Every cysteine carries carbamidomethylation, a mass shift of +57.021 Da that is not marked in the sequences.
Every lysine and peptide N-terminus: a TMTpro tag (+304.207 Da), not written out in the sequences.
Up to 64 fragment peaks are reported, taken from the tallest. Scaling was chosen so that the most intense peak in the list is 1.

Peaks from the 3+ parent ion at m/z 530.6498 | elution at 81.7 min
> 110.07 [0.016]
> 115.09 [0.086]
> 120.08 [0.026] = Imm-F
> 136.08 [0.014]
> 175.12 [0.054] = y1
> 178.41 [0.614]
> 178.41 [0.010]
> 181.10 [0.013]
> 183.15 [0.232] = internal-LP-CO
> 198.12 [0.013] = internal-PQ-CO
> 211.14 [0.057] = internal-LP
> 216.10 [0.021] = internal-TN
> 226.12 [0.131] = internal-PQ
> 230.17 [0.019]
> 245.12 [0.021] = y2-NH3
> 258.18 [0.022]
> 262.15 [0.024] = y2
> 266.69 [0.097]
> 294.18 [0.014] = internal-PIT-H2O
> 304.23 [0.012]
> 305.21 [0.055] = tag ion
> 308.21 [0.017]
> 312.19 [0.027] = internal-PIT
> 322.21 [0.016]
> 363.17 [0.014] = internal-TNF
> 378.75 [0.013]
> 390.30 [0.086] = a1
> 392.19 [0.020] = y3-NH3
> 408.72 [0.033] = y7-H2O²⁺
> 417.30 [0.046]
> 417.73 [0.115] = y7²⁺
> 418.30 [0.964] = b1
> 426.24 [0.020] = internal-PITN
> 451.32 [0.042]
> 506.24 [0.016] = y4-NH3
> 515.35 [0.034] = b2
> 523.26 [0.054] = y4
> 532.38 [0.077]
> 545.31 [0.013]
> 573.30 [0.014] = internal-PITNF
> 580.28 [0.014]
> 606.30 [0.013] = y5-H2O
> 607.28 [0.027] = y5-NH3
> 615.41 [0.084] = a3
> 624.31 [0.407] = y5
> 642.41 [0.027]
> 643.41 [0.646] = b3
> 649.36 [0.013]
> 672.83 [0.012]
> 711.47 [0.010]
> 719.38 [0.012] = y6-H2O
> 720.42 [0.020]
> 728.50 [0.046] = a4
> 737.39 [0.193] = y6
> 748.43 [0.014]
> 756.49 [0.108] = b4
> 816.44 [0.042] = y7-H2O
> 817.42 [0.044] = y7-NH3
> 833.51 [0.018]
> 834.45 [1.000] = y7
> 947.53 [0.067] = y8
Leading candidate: LPQLPITNFSR
ID confidence: firm, 99%
Mods: only the fixed ones
Chemical formula: C67[13C]7H121N17[15N]2O19
Calculated monoisotopic mass: 1588.9262 Da
Explained intensity: 79%
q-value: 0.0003
Protein's organism: Homo sapiens
Precursor neutral mass: 1588.928 Da
Stretches of unproven order: N8-F9

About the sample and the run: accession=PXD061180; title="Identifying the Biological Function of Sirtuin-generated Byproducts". The sample material stems from Homo sapiens. The study asks whether O-acetyl-ADP-ribose, a byproduct of sirtuin deacetylation, and related metabolites bind proteins. HCT116 cell lysates were treated with water or each metabolite, heated over a temperature gradient, and the soluble proteome was quantified in one TMTpro multiplex using a proteome integral solubility (PISA) assay. The runs are basic reversed-phase fractions of that single multiplex. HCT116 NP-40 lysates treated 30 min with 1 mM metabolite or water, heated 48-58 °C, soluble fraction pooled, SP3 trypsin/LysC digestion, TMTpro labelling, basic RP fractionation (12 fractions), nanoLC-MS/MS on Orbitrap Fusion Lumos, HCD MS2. Digestion enzyme: trypsin. Instrument = Orbitrap Fusion Lumos; fragmentation = HCD.